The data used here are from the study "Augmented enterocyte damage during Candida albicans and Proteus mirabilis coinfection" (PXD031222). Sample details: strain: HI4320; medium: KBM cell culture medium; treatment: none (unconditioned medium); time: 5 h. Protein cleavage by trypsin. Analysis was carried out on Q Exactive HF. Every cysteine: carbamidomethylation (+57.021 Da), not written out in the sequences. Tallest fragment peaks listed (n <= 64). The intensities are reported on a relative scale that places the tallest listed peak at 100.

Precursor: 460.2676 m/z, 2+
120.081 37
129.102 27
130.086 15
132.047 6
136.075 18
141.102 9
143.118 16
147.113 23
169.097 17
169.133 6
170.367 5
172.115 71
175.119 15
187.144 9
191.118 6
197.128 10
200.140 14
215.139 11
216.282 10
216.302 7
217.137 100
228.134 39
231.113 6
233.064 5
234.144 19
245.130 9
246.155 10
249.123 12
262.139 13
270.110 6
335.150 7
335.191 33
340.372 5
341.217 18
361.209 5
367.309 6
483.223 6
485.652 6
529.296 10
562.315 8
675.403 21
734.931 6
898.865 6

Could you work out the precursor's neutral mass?
Take the m/z, subtract 1.00728, multiply what remains by 2, and you get 918.521 Da.

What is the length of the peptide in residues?
It has 8 residues.

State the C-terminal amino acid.
Residue: lysine (K).

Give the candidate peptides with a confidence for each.
MIINITSK
Reliability: 99%

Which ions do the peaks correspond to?
y1-H2O (129.102); y1-NH3 (130.086); y1 (147.113); a2 (217.137); y2 (234.144); b2 (245.130); y3 (335.191); internal IIN (341.217); y5 (562.315); y6 (675.403)

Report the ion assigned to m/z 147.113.
You are looking at y1 at m/z 147.113, which corresponds to the last residue (K), charge 1+.

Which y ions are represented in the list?
y1, y2, y3, y5 and y6.

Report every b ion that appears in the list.
b2.

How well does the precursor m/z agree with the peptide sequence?
-0.2 ppm, based on a calculated m/z of 460.2677.